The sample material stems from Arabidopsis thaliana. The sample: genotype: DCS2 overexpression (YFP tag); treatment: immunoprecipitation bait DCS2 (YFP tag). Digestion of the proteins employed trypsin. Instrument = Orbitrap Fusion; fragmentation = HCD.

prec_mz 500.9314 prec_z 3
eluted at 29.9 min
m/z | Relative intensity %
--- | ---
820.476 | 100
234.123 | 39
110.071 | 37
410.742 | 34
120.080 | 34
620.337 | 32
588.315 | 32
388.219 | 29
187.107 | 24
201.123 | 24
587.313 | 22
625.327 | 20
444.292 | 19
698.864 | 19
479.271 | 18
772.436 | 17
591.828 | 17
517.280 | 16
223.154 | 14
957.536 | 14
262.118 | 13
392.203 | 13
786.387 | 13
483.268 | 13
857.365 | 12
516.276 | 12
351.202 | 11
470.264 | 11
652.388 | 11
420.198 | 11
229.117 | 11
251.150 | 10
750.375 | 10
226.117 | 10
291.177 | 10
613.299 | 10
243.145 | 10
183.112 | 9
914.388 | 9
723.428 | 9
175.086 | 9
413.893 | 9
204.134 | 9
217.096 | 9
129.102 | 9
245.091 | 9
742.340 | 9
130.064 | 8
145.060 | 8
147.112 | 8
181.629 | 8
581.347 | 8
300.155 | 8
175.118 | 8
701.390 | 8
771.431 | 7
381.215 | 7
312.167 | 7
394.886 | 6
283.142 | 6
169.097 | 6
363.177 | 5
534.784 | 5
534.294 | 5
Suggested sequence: NFGPQHPAAHGVLR (very strong)
Mods: none
Formula: C67H101N23O17
Cleavages seen: 9 of 13
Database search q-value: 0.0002
Termini: one end was not made by the enzyme
Order not fixed by the main ion series: N1-F2, P4-Q5, G11-L13
Annotation: 175.118 (y1), 444.292 (y4), 581.347 (y5), 291.177 (y5++), 652.388 (y6), 723.428 (y7), 820.476 (y8), 410.742 (y8++), 957.536 (y9), 479.271 (y9++), 591.828 (y11++), 394.886 (y11+++), 620.337 (y12++), 413.893 (y12+++), 262.118 (b2), 534.784 (y10-NH3++), 245.091 (b2-NH3), 234.123 (a2), 169.097 (internal PA), 226.117 (internal PQ), 283.142 (internal GPQ), 363.177 (internal PQH), 420.198 (internal GPQH), 110.071 (imm(H)), 120.080 (imm(F))